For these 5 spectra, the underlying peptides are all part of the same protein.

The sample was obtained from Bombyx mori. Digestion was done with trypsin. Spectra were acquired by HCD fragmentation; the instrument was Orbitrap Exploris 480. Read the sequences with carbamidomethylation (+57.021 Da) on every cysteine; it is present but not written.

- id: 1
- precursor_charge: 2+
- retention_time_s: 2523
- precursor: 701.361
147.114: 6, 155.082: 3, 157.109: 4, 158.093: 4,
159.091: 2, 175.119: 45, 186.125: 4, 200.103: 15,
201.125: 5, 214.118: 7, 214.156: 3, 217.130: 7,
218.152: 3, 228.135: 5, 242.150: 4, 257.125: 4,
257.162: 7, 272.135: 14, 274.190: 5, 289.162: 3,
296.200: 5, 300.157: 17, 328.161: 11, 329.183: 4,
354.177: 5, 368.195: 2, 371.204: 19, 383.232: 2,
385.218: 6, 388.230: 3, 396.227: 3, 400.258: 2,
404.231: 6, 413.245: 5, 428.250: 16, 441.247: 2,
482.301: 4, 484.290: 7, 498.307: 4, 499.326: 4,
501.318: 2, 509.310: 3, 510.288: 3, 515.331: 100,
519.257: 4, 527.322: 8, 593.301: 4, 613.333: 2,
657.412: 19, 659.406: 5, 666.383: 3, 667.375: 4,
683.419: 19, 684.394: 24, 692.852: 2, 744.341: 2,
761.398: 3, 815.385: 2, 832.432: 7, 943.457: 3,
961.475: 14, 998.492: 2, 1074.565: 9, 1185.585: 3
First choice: AGAQIEANKDWAK
Est. probability: 0.99
Interpreted peaks: 147.114 = y1, 159.091 = imm(W), 200.103 = b3, 201.125 = y2-NH3, 218.152 = y2, 328.161 = b4, 404.231 = y3, 441.247 = b5, 519.257 = y4, 593.301 = y10-NH3^2, 692.852 = p-NH3^2, 761.398 = y6, 832.432 = y7, 943.457 = y8-H2O, 961.475 = y8, 998.492 = b10, 1074.565 = y9, 1185.585 = y10-NH3

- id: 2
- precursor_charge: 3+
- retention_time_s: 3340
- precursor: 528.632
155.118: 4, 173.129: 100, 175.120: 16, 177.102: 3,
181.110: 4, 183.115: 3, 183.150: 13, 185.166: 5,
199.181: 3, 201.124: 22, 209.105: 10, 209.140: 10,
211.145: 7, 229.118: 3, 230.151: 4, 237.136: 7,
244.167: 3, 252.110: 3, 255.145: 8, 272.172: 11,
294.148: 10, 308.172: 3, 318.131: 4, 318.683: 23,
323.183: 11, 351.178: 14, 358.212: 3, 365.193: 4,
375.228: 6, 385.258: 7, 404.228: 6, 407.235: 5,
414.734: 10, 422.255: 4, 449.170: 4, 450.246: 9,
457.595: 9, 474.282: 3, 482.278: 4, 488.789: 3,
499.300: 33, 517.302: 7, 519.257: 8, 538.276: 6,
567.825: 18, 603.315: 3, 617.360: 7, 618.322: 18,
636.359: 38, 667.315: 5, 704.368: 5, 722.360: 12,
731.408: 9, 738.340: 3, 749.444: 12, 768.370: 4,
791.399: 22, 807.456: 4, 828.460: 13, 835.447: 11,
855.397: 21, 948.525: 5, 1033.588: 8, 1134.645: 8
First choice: AAAHVTGGGLLHNLPR
Est. probability: 0.99
Interpreted peaks: 175.120 = y1, 255.145 = y2-NH3, 272.172 = y2, 308.172 = int(AHV), 318.683 = y5^2, 323.183 = a4, 351.178 = b4, 365.193 = int(LHN), 375.228 = y6^2, 385.258 = y3, 422.255 = a5, 450.246 = b5, 457.595 = y13^3, 482.278 = y4-NH3, 488.789 = y9^2, 499.300 = y4, 517.302 = y10^2, 567.825 = y11^2, 617.360 = y12^2, 636.359 = y5, 722.360 = b9, 749.444 = y6, 835.447 = b10, 948.525 = b11, 1033.588 = y10, 1134.645 = y11
Probable second peptide in the scan: IDPLVDTQR [z=2] - 229.118 = b2, 404.228 = y3, 519.257 = y4, 618.322 = y5, 731.408 = y6, 828.460 = y7

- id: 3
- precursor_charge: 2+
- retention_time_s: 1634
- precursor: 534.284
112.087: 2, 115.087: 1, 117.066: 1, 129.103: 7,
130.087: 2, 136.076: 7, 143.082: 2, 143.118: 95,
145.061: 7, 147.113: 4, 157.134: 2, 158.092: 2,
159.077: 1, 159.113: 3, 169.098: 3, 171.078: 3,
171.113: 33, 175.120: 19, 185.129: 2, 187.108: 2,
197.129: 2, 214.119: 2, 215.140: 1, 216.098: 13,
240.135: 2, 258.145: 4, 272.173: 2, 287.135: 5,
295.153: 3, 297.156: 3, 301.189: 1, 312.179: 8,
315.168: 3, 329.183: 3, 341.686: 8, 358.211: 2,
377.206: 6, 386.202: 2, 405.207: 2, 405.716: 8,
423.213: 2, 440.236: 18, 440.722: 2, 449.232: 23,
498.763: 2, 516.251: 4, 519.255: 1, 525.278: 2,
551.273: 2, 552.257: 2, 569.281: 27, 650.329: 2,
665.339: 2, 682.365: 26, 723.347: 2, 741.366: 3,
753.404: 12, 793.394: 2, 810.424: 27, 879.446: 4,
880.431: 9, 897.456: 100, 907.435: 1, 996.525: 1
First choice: AVSGALEQHR
Est. probability: 0.99
Interpreted peaks: 112.087 = imm(R-NH3), 117.066 = int(SG-CO), 143.118 = a2, 145.061 = int(SG), 157.134 = int(AL-CO), 158.092 = y1-NH3, 159.113 = int(VS-CO), 169.098 = int(VS-H2O), 171.113 = b2, 175.120 = y1, 185.129 = int(AL), 187.108 = int(VS), 216.098 = int(SGA), 240.135 = b3-H2O, 258.145 = b3, 295.153 = y2-NH3, 297.156 = b4-H2O, 312.179 = y2, 315.168 = b4, 329.183 = int(SGAL), 341.686 = y5^2, 358.211 = a5, 377.206 = y6^2, 386.202 = b5, 405.716 = y7^2, 423.213 = y3-NH3, 440.236 = y3, 440.722 = y8-NH3^2, 449.232 = y8^2, 498.763 = y9^2, 525.278 = p-H2O^2, 551.273 = y4-H2O, 552.257 = y4-NH3, 569.281 = y4, 665.339 = y5-NH3, 682.365 = y5, 753.404 = y6, 793.394 = y7-NH3, 810.424 = y7, 879.446 = y8-H2O, 880.431 = y8-NH3, 897.456 = y8, 996.525 = y9

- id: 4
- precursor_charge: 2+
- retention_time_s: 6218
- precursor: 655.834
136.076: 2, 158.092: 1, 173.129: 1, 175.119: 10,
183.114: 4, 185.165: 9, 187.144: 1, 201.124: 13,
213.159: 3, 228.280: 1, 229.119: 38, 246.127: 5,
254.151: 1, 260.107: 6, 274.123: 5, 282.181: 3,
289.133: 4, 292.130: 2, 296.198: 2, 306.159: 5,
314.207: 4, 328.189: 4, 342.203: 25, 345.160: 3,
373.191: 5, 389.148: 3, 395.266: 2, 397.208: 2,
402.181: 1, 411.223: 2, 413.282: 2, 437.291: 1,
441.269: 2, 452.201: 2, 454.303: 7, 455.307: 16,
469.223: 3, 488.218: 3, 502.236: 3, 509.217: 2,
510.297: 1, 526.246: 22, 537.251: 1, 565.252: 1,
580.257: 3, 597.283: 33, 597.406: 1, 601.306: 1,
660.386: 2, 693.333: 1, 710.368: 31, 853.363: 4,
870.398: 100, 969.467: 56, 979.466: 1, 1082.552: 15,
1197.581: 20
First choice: IDIVCLAGYMR
Est. probability: 0.99
Interpreted peaks: 136.076 = imm(Y), 158.092 = y1-NH3, 175.119 = y1, 185.165 = int(IV-CO), 201.124 = a2, 213.159 = int(IV), 229.119 = b2, 246.127 = int(CL-CO), 260.107 = int(VC), 274.123 = int(CL), 289.133 = y2-NH3, 292.130 = int(AGY), 306.159 = y2, 314.207 = a3, 328.189 = int(DIV), 342.203 = b3, 345.160 = int(CLA), 373.191 = int(IVC), 402.181 = int(CLAG), 441.269 = b4, 452.201 = y3-NH3, 469.223 = y3, 488.218 = int(DIVC), 509.217 = y4-NH3, 526.246 = y4, 580.257 = y5-NH3, 597.283 = y5, 601.306 = b5, 710.368 = y6, 870.398 = y7, 969.467 = y8, 1082.552 = y9, 1197.581 = y10

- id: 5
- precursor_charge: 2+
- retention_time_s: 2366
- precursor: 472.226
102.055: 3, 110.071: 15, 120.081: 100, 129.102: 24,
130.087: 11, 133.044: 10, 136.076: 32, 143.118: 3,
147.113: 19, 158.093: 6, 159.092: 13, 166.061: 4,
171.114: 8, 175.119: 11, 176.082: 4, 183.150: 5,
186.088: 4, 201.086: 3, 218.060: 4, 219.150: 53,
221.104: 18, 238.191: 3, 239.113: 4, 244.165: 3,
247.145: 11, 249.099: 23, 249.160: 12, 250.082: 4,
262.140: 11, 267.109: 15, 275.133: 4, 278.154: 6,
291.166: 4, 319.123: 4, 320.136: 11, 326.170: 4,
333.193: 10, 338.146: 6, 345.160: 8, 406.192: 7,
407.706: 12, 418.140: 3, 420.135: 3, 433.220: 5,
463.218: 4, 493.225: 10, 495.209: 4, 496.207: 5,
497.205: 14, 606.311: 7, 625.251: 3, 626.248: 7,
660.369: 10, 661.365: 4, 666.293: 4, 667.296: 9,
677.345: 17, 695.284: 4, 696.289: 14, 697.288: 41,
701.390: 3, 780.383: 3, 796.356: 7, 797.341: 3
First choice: EHALCWK
Est. probability: 0.99
Interpreted peaks: 102.055 = a1, 110.071 = imm(H), 129.102 = y1-H2O, 130.087 = y1-NH3, 133.044 = imm(C(cam)), 147.113 = y1, 159.092 = imm(W), 239.113 = a2, 249.099 = b2-H2O, 267.109 = b2, 320.136 = b3-H2O, 333.193 = y2, 338.146 = b3, 345.160 = int(ALC), 407.706 = y6^2, 433.220 = b4-H2O, 463.218 = p-H2O^2, 493.225 = y3, 606.311 = y4, 677.345 = y5, 797.341 = b6

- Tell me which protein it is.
  Trifunctional purine biosynthetic protein adenosine-3 (A0A8R1WJ54).

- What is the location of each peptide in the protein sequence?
  EHALCWK (15-21), AGAQIEANKDWAK (100-112), AAAHVTGGGLLHNLPR (1044-1059), AVSGALEQHR (1233-1242), IDIVCLAGYMR (1243-1253).

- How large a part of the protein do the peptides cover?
  The coverage comes to 57 of 1364 residues, or 4%.